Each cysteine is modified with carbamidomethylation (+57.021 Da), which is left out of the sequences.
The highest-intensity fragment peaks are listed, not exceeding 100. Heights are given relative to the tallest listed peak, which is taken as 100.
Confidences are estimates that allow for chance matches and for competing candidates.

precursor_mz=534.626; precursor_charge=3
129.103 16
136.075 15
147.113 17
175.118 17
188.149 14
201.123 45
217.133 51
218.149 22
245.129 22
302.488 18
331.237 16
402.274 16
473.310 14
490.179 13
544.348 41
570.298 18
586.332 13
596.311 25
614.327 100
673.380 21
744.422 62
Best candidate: LRDAGTPFAEAAAIAK
Confidence: very strong
Molecular formula: C71H116N20O22; Monoisotopic mass: 1600.8573 Da; Matched intensity: 83%; Cleavages seen: 9 of 15; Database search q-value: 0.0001
Ion assignments: y1-H2O 129.10; y1 147.11; y2-NH3 201.12; internal-PF-CO 217.13; y2 218.15; internal-PF 245.13; y3 331.24; y4 402.27; y5 473.31; y6 544.35; a6 586.33; b6-H2O 596.31; b6 614.33; y7 673.38; y8 744.42

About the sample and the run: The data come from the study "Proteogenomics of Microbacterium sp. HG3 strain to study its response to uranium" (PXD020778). Sampled organism(s): Microbacterium sp. The protease here was trypsin. Acquisition was done on Q Exactive HF.